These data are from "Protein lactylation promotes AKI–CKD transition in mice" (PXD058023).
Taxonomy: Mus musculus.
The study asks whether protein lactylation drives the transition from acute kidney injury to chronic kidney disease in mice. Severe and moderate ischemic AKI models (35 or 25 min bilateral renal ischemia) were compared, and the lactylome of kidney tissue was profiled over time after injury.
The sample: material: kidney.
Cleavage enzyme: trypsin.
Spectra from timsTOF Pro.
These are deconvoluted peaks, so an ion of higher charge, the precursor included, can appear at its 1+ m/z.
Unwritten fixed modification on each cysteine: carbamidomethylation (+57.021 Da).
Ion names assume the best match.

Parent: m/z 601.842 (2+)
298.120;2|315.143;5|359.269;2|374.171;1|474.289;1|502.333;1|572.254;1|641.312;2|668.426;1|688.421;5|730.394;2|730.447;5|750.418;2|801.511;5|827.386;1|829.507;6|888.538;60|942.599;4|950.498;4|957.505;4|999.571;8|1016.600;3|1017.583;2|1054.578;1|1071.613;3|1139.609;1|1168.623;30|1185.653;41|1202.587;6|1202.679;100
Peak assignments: b2-NH3 at 298.12, b2 at 315.14, y3 at 359.27, y4 at 474.29, y5 at 688.42, y6 at 801.51, b6-NH3 at 827.39, y7 at 888.54, b7 at 957.51, y8-NH3 at 999.57, y8 at 1016.60, prec at 1202.68
Candidate peptides:
1. WQSLK[hydroxyisobutyryl]DLVK	high
PTMs: hydroxyisobutyrylation on K5
Monoisotopic mass: 1201.6707 Da
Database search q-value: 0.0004
Source protein: Heterogeneous nuclear ribonucleoprotein M (Hnrnpm, Q9D0E1)
Species: Mus musculus
Neutral mass: 1201.669 Da
Residues the ladder does not order: V8-K9